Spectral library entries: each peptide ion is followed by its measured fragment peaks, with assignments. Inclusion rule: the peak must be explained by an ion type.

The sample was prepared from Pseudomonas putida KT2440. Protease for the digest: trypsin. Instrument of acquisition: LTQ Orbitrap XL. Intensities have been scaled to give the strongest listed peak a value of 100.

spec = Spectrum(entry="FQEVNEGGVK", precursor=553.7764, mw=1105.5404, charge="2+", mz=[120.081, 129.102, 147.112, 259.107, 276.133, 360.222, 405.174, 471.237, 489.264, 603.308, 702.376, 813.412, 831.418, 942.452], rel_int=[100, 7, 5, 12, 27, 8, 4, 12, 3, 14, 16, 4, 48, 12], assignment=["imm(F)", "y1-H2O", "y1", "b2-NH3", "b2", "y4", "b3", "y9-H2O++", "y5", "y6", "y7", "y8-H2O", "y8", "y9-NH3"])
Est. probability: 0.99